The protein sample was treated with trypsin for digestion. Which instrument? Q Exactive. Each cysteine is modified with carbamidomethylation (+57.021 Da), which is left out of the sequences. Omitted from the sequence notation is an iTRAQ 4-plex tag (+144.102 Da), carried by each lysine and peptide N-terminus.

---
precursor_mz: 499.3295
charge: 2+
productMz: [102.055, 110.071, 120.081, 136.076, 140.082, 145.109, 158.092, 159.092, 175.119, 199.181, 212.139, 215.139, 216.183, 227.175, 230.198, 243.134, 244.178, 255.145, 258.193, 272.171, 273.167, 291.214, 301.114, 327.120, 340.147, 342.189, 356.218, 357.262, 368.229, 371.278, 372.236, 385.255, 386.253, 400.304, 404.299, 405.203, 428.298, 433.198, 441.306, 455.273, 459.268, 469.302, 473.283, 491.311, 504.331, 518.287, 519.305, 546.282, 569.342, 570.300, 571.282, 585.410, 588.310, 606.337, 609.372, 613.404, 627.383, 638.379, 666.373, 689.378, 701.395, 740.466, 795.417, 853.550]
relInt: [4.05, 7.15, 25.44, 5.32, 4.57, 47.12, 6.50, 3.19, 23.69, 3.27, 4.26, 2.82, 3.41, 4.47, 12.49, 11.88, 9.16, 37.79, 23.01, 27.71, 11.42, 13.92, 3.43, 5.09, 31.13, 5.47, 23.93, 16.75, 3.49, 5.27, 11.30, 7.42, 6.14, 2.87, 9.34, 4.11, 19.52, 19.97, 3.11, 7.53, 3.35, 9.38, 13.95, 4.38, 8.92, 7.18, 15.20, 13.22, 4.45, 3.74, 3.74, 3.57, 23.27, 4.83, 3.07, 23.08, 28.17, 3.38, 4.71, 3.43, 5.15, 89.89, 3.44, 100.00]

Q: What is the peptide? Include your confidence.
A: ILELIPR (90%)

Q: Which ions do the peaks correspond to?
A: 740.466: y6+, 145.109: intact tag, 255.145: y2-NH3+, 627.383: y5+, 272.171: y2+, 356.218: int. LEL, 175.119: y1+, 613.404: b4+, 258.193: b1+, 230.198: a1+, 469.302: int. LELI, 385.255: y3+, 158.092: y1-NH3+, 371.278: b2+, 102.055: Imm-E, 585.410: a4+, 368.229: y3-NH3+, 609.372: y5-H2O+

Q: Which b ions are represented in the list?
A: b1, b2 and b4.